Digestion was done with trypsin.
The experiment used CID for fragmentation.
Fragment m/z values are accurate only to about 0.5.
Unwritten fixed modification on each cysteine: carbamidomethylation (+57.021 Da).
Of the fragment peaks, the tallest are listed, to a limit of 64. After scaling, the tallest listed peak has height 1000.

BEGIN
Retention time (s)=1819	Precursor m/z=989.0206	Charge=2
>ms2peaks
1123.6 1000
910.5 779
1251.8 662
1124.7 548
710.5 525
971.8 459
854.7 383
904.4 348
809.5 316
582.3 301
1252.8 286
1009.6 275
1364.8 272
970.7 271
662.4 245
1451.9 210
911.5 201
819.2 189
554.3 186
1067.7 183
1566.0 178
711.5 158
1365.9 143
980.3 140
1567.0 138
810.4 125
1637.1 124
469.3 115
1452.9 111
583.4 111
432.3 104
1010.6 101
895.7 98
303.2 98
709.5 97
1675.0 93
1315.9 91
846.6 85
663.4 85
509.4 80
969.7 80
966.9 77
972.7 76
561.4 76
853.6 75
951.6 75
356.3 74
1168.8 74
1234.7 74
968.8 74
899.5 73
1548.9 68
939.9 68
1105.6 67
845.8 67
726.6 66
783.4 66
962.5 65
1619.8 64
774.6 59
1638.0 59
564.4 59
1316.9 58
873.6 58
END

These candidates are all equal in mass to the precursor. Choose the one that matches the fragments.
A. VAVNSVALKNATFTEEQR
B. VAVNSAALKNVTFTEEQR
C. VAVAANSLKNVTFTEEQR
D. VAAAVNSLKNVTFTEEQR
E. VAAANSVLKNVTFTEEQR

Candidate C. How many b and y ions does each candidate match? 13 for A, 19 for B, 24 for C, 22 for D and 19 for E.

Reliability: 99%
Ions assigned:
m/z 303.2: y2
m/z 432.3: y3
m/z 561.4: y4
m/z 662.4: y5
m/z 809.5: y6
m/z 910.5: y7
m/z 1009.6: y8
m/z 1123.6: y9
m/z 1251.8: y10
m/z 1364.8: y11
m/z 1451.9: y12
m/z 1566.0: y13
m/z 783.4: y13++
m/z 1637.1: y14
m/z 819.2: y14++
m/z 904.4: y16++
m/z 726.6: b8
m/z 968.8: b10
m/z 1067.7: b11
m/z 1168.8: b12
m/z 1315.9: b13
m/z 1675.0: b16
m/z 1105.6: y9-H2O
m/z 1234.7: y10-NH3
m/z 1548.9: y13-NH3
m/z 774.6: y13-H2O++
m/z 1619.8: y14-NH3
m/z 845.8: y15-H2O++
m/z 509.4: b6-NH3
m/z 709.5: b8-NH3
m/z 951.6: b10-NH3
m/z 854.7: y15++ or b9
m/z 980.3: parent-H2O++
m/z 663.4: y5 isotope
m/z 810.4: y6 isotope
m/z 911.5: y7 isotope
m/z 1010.6: y8 isotope
m/z 1124.7: y9 isotope
m/z 1252.8: y10 isotope
m/z 1316.9: b13 isotope
m/z 1365.9: y11 isotope
m/z 1452.9: y12 isotope
m/z 1567.0: y13 isotope
m/z 1638.0: y14 isotope